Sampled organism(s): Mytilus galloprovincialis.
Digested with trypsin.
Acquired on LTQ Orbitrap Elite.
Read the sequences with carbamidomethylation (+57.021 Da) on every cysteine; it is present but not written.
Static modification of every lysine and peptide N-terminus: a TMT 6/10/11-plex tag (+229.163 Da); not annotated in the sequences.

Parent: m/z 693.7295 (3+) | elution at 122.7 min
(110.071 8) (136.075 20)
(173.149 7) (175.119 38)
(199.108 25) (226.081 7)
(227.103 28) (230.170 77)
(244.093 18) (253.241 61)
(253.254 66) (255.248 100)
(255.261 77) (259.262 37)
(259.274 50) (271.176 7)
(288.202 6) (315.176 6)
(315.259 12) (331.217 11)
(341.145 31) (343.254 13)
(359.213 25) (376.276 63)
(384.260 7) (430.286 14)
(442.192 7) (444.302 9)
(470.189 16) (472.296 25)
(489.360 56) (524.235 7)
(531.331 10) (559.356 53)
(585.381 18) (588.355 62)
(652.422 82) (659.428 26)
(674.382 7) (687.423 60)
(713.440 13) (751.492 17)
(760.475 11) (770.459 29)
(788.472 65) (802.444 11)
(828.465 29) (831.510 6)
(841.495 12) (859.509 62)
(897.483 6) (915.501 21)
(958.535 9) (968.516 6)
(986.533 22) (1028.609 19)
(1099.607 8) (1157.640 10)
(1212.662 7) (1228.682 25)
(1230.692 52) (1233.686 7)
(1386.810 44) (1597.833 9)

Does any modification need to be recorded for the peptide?
No modifications to list.

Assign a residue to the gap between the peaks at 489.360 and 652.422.
Subtraction gives 163.062, which matches the residue mass of tyrosine (Y) (163.063).

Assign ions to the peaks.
[(376.276, "y1 +K"), (489.360, "y2 +I"), (652.422, "y3 +Y"), (751.492, "y4 +V"), (343.254, "b1 +I"), (430.286, "b2 +S"), (531.331, "b3 +T"), (588.355, "b4 +G"), (687.423, "b5 +V"), (788.472, "b6 +T"), (859.509, "b7 +A"), (770.459, "b6-H2O"), (841.495, "b7-H2O"), (315.259, "a1"), (659.428, "a5"), (760.475, "a6"), (831.510, "a7"), (341.145, "internal PEN"), (470.189, "internal PENE"), (136.075, "Imm-Y"), (230.170, "whole tag")]

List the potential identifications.
- ISTGVTAPENEVYIK, confident, 99%
Probable co-eluting peptide: ELLQDSALIR (2+, m/z 693.91): y1 175.119, y2 288.202, b2 472.296, y5 559.356, b3 585.381, y6 674.382, b4 713.440, y7 802.444, b5 828.465, b6 915.501, b7 986.533, y9 1028.609